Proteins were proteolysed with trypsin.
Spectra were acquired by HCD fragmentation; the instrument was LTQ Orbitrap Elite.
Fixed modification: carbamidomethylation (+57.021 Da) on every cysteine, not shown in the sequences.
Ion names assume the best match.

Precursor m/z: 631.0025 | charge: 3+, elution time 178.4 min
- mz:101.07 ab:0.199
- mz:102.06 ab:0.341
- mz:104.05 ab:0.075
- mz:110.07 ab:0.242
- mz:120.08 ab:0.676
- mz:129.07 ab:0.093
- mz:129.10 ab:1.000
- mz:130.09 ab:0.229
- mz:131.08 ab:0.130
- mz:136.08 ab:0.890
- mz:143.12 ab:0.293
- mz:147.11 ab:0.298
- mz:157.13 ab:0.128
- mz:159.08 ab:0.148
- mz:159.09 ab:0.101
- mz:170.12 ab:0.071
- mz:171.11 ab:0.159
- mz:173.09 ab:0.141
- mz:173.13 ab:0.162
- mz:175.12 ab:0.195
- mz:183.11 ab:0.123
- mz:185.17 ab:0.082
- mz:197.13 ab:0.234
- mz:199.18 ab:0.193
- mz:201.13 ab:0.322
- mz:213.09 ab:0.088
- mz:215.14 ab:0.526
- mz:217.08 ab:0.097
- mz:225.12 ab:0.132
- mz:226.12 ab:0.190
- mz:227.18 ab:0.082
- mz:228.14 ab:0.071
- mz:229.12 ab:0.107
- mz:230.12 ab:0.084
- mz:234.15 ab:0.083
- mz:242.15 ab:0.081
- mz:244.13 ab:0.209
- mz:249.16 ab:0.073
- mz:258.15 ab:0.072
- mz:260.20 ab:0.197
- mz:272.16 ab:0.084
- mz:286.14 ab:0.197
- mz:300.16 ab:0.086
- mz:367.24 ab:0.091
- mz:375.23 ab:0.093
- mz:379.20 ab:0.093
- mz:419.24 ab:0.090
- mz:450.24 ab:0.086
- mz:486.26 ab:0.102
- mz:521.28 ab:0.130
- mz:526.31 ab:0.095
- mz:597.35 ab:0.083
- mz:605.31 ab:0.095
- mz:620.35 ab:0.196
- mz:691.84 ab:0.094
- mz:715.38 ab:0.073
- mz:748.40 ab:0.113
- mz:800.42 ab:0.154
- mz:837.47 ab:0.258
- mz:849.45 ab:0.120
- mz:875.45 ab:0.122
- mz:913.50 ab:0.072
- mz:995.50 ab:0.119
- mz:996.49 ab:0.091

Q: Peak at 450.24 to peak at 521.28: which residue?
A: The gap equals 71.04 and corresponds to alanine (A), which has a residue mass of 71.04.

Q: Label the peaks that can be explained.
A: 129.10 y1-H2O, 102.06 imm E, 201.13 b2, 147.11 y1, 130.09 y1-NH3, 244.13 int AAT, 101.07 imm Q, 620.35 y6, 226.12 int AAT-H2O, 173.13 a2, 800.42 b8, 521.28 y5, 183.11 b2-H2O, 849.45 y8, 748.40 y7, 379.20 y3, 450.24 y4, 300.16 int VEA, 272.16 b5++, 242.15 int AGL, 104.05 imm M, 715.38 y14-H2O++, 913.50 b9

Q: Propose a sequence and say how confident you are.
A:
- VTDKVEAGLETQVAATMK (near certain, 99%)

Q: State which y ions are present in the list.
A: y1, y3, y4, y5, y6, y7 and y8.

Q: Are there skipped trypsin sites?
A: Count: 1. Location: after K4.

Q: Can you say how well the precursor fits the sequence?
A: The theoretical value, m/z 630.9996, yields a relative error of +4.7 ppm.